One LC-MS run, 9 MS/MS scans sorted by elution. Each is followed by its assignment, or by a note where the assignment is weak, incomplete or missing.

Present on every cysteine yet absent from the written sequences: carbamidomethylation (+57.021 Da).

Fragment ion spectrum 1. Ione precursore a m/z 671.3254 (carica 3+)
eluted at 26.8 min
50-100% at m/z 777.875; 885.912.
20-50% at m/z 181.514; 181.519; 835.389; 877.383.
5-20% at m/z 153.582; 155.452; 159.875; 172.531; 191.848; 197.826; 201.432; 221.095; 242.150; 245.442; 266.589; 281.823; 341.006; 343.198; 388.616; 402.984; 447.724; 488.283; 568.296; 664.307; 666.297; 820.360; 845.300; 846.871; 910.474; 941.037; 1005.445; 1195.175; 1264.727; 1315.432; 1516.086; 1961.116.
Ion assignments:
- 242.150: b3
- 343.198: b4
- 488.283: y4
- 568.296: b13(2+)
- 664.307: y14(2+)
- 777.875: y16(2+)
- 820.360: y7
- 835.389: y17(2+)
- 877.383: y8
- 885.912: y18(2+)
- 910.474: b10
- 1005.445: y10
Peptide: AGITDARPAGPGAGGCDALER [0.90]
Elemental formula: C81H134N28O30S
Protein's organism: Chlamydomonas reinhardtii
Neutral mass: 2010.954 Da
Residues whose order the peaks leave open: A1-I3, A6-R7, P8-G10, G12-A13, G15-D17, A18-R21

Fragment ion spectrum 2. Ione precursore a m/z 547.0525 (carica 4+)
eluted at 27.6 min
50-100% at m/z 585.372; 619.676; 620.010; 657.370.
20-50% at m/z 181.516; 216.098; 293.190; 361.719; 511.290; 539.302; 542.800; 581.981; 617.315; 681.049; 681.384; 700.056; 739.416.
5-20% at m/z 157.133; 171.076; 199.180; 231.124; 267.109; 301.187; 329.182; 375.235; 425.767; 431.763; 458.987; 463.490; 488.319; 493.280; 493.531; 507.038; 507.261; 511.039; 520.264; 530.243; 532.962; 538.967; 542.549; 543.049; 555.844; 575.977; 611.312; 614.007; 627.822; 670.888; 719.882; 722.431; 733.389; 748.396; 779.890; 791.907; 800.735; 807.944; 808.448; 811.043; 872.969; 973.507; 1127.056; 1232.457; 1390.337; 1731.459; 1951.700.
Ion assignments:
- 216.098: b3
- 267.109: internal-EH
- 293.190: y5(2+)
- 301.187: a4
- 329.182: b4
- 361.719: y6(2+)
- 375.235: y3
- 425.767: y7(2+)
- 488.319: y4
- 493.280: y12(3+)
- 511.039: y17(4+)
- 511.290: y17(4+) M+1
- 538.967: y13(3+)
- 539.302: y13(3+) M+1
- 542.549: parent-18(4+)
- 542.800: parent-17(4+)
- 543.049: parent-17(4+) M+1
- 555.844: y9(2+)
- 581.981: y14(3+)
- 585.372: y5
- 619.676: y15(3+)
- 620.010: y15(3+) M+1
- 657.370: y16(3+)
- 670.888: y11(2+)
- 681.049: y17(3+)
- 681.384: y17(3+) M+1
- 700.056: y18(3+)
- 722.431: y6
- 739.416: y12(2+)
- 791.907: b14-18(2+)
- 807.944: y13(2+)
- 808.448: y13(2+) M+1
Peptide: SGALLEHHTELFKHPLVTR [0.99]
Elemental formula: C99H157N29O27
Protein's organism: Chlamydomonas reinhardtii
Neutral mass: 2184.181 Da
Residues whose order the peaks leave open: T9-E10, L11-F12, V17-R19

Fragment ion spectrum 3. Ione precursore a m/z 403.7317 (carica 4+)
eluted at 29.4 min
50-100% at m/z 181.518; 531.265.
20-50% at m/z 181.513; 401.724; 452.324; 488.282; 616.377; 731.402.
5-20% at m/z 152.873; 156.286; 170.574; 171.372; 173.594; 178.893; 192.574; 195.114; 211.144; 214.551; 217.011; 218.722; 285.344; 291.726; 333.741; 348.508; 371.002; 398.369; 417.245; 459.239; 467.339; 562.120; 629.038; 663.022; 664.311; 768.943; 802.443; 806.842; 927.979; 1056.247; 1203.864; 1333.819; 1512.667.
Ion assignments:
- 401.724: y7(2+)
- 417.245: y3
- 452.324: b4
- 459.239: y8(2+)
- 488.282: y4
- 531.265: y10(2+)
- 616.377: y5
- 731.402: y6
- 802.443: y7
Peptide: KIPLVGSDADKALER [0.99]
Elemental formula: C70H122N20O23
Protein's organism: Chlamydomonas reinhardtii
Neutral mass: 1610.898 Da
Residues whose order the peaks leave open: K1-L4, G6-S7, L13-R15

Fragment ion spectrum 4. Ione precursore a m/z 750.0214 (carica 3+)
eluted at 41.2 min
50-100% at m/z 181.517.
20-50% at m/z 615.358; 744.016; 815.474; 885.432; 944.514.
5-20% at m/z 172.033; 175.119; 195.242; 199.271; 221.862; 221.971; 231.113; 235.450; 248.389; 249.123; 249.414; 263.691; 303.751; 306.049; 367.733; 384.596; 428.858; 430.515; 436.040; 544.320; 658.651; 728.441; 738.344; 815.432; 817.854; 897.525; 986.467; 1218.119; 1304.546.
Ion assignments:
- 175.119: y1
- 249.123: a2
- 544.320: y5
- 615.358: y6
- 728.441: y7
- 744.016: parent-18(3+)
- 815.474: y8
- 885.432: y16(2+)
- 944.514: y9
- 986.467: y18(2+)
- 1304.546: b11
Peptide: EFMADHKEGQMESLAANIAR [0.90]
Elemental formula: C94H150N28O32S2
Protein's organism: Chlamydomonas reinhardtii
Neutral mass: 2247.042 Da
Residues whose order the peaks leave open: E1-F2, M3-A4, D5-M11, A16-A19

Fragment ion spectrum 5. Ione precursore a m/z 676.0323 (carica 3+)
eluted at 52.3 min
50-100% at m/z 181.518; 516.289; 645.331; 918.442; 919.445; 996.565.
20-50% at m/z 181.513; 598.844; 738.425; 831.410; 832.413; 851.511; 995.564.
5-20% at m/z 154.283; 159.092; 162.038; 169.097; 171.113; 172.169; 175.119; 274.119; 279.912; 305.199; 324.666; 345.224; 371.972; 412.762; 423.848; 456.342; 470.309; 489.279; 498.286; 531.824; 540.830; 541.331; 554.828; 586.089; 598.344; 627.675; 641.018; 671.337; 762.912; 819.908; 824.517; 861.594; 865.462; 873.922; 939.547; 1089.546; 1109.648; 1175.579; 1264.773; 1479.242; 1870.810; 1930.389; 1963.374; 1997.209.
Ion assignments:
- 159.092: Imm-W
- 175.119: y1
- 345.224: y3
- 470.309: b4
- 489.279: b11-18(2+)
- 498.286: b11(2+)
- 516.289: y5
- 554.828: b12(2+)
- 598.344: b13(2+)
- 645.331: y6
- 738.425: b8
- 819.908: y17-17(2+)
- 831.410: y7
- 832.413: y7 M+1
- 851.511: b9
- 918.442: y8
- 995.564: b11
- 1175.579: y11
Peptide: TLRVPGGGISGISWEGNGLR [0.99]
Elemental formula: C88H144N28O27
Protein's organism: Chlamydomonas reinhardtii
Neutral mass: 2025.075 Da
Residues whose order the peaks leave open: T1-V4, P5-G8, S10-G11, G16-N17, G18-L19

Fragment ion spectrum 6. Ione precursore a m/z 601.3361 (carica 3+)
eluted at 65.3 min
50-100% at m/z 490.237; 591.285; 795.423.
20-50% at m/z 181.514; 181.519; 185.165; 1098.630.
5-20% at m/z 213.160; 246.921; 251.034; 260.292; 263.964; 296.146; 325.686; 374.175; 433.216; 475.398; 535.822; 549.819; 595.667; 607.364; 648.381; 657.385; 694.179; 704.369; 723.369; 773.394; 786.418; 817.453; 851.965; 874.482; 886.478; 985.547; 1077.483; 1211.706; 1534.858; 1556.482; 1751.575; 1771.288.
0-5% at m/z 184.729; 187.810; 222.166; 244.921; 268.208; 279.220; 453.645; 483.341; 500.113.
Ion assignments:
- 185.165: a2
- 213.160: b2
- 296.146: y7(2+)
- 433.216: y5
- 490.237: y6
- 549.819: b10(2+)
- 591.285: y7
- 704.369: y8
- 786.418: y16-18(2+)
- 795.423: y16(2+)
- 817.453: y9
- 851.965: y17(2+)
- 985.547: b9
- 1098.630: b10
- 1211.706: b11
Peptide: VLGSFRLPDILTGGGSGR [0.90]
Elemental formula: C79H132N24O24
Protein's organism: Chlamydomonas reinhardtii
Neutral mass: 1800.986 Da
Residues whose order the peaks leave open: G3-D9, G14-R18

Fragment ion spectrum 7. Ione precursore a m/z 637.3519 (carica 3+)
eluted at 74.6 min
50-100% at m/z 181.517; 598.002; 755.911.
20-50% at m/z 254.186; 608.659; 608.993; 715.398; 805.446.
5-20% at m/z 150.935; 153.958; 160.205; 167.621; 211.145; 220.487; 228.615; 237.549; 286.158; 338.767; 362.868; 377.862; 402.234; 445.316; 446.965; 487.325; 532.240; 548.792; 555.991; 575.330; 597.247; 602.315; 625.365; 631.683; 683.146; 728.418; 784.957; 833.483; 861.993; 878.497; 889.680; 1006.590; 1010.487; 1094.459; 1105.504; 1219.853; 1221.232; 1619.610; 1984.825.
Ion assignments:
- 402.234: y4
- 602.315: y6
- 631.683: parent-17(3+)
- 715.398: y7
Peptide: GMGPLADKLAQLLAEPSAK [0.60]
Neutral mass: 1909.034 Da

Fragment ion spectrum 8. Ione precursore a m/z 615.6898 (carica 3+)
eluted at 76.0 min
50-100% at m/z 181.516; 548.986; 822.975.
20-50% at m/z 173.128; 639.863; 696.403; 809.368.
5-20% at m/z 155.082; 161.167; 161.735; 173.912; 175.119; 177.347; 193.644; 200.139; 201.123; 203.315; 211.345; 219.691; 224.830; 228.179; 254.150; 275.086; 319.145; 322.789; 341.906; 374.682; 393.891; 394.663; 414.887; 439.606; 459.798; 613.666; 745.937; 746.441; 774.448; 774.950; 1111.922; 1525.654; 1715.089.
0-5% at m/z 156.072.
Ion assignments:
- 173.128: a2
- 175.119: y1
- 201.123: b2
- 254.150: internal-PGV
- 459.798: y7(2+)
- 548.986: y15(3+)
- 639.863: y11(2+)
- 696.403: y12(2+)
- 745.937: y13(2+)
- 746.441: y13(2+) M+1
- 774.448: y14(2+)
- 774.950: y14(2+) M+1
- 822.975: y15(2+)
Peptide: SIPGVISASDFITILRR [0.90]
Elemental formula: C83H141N23O24
Protein's organism: Chlamydomonas reinhardtii
Neutral mass: 1844.048 Da
Residues whose order the peaks leave open: S1-I2, S7-D10, F11-R16

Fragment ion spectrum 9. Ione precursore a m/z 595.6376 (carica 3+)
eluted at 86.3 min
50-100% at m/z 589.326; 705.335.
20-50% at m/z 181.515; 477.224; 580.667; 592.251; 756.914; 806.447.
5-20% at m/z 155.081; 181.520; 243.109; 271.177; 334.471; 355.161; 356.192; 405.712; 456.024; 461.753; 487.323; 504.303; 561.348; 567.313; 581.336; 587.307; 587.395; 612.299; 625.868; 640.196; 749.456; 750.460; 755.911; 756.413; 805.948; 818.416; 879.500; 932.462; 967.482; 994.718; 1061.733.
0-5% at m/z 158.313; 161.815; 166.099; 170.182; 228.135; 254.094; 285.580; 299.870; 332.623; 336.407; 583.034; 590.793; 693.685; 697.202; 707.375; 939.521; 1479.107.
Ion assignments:
- 228.135: a3
- 355.161: internal-PEQ
- 356.192: internal-LQN
- 477.224: y4
- 567.313: internal-PEQVL
- 587.307: y10(2+)
- 592.251: y5
- 612.299: b6
- 705.335: y6
- 707.375: b7-18
- 818.416: y7
- 932.462: y8
- 967.482: b9
Peptide: ASPEQVLQNLLDGNMR [0.90]
Elemental formula: C74H125N23O26S
Protein's organism: Chlamydomonas reinhardtii
Neutral mass: 1783.891 Da
Residues whose order the peaks leave open: A1-V6, L7-Q8, G13-R16

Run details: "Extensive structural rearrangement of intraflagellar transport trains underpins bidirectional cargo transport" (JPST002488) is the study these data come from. Organism(s): Chlamydomonas reinhardtii. Conditions of this sample: strain: CC-4422 (dhc1b-3, mt+); genotype: dhc1b-3 temperature-sensitive dynein-2 heavy chain mutant; material: cilia; treatment: 34 °C for 10 hours, in situ DSSO cross-linking; medium: Tris-acetate-phosphate (TAP); extract: DSSO cross-linked peptides, size exclusion chromatography fraction; fraction: SEC C4. Digest: trypsin. Spectra were acquired on Orbitrap Eclipse.